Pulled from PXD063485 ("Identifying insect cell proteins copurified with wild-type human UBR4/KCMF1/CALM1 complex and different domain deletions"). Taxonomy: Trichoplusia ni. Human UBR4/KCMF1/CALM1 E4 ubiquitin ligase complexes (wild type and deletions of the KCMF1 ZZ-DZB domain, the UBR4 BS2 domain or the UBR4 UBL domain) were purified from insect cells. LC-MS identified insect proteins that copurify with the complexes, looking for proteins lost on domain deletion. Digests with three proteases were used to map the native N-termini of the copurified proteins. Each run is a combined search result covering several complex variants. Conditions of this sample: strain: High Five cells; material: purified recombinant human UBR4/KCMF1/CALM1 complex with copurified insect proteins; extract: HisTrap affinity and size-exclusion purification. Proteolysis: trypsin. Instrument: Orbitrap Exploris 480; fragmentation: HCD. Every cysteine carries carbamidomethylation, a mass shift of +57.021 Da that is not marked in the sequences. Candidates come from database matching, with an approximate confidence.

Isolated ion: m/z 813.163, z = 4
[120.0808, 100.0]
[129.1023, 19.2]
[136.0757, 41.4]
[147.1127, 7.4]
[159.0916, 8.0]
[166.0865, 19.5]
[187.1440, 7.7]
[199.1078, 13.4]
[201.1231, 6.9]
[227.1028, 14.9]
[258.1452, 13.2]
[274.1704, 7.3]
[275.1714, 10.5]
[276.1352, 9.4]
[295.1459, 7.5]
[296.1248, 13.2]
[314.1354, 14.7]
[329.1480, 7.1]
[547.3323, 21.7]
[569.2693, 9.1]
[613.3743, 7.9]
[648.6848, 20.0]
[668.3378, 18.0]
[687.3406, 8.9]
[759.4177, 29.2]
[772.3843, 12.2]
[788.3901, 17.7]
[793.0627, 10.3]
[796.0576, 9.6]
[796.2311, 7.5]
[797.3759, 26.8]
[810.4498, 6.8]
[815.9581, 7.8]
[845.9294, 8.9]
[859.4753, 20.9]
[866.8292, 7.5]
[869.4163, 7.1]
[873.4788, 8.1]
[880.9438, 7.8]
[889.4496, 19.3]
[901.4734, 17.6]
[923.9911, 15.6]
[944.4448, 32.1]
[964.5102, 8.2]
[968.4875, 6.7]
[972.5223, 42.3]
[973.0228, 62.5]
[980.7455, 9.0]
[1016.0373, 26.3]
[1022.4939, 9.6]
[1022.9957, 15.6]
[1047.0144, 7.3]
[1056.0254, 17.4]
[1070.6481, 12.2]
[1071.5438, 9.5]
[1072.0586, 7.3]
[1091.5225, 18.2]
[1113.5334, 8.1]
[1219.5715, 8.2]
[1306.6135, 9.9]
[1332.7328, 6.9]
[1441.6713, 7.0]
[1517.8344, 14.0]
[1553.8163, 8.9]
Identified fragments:
147.11	y1
275.17	y2
1070.65	y8
1332.73	y10
1517.83	y12
759.42	y12^2+
815.96	y13^2+
859.48	y14^2+
923.99	y15^2+
972.52	y16^2+
648.68	y16^3+
1016.04	y17^2+
569.27	b6
668.34	b7
797.38	b8
944.44	b9
1091.52	b10
1219.57	b11
1306.61	b12
129.10	y1-H2O
258.15	y2-NH3
1071.54	y18-NH3^2+
227.10	b2-NH3
276.14	b6-H2O^2+
201.12	int(SL)
295.15	int(FF)
296.12	int(SPE-H2O)
314.14	int(SPE)
120.08	imm(F)
159.09	imm(W)
973.02	y16^2+ iso1
Possible identities:
  KDGGPNVEFFQSPESLGQFDQIRVWLQK | 0.99
Elemental formula: C148H221N39O44
Calculated mass: 3248.6255 Da
Cleavages seen: 15 of 27
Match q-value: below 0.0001
Observed mass: 3248.623 Da
Stretches of unproven order: K1-N6, G17-Q18, F19-D20, Q21-L26